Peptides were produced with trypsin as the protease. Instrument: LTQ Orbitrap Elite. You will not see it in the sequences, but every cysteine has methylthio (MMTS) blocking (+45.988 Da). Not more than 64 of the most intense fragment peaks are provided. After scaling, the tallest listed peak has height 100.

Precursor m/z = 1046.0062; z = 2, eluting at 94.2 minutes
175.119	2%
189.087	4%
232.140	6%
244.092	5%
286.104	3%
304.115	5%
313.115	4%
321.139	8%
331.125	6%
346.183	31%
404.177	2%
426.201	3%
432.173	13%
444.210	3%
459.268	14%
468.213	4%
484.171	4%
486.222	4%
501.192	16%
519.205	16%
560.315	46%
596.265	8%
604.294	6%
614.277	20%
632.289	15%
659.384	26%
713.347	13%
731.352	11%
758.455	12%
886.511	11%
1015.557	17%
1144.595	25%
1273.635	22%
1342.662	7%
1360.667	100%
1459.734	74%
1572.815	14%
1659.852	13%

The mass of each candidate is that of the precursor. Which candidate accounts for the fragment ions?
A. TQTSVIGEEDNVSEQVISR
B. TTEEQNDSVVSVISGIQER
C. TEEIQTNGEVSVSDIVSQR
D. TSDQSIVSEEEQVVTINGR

Answer: D (TSDQSIVSEEEQVVTINGR). b and y ions matched to peaks: 2 for A, 1 for B, 1 for C and 21 for D.

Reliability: highly likely, 90%
Fragment assignments: {"1360.667": "y12+", "1459.734": "y13+", "560.315": "y5+", "346.183": "y3+", "659.384": "y6+", "1144.595": "y10+", "1273.635": "y11+", "614.277": "b6-H2O+", "1015.557": "y9+", "501.192": "b5-H2O+", "519.205": "b5+", "632.289": "b6+", "459.268": "y4+", "1572.815": "y14+", "713.347": "b7-H2O+", "1659.852": "y15+", "432.173": "b4+", "758.455": "y7+", "731.352": "b7+", "886.511": "y8+", "1342.662": "y12-H2O+", "604.294": "a6+", "232.140": "y2+", "331.125": "internal SDQ", "244.092": "internal DQ", "304.115": "b3+", "189.087": "b2+", "313.115": "internal SDQ-H2O", "486.222": "internal EEQV", "286.104": "b3-H2O+", "444.210": "internal DQSI", "404.177": "a4+", "175.119": "y1+"}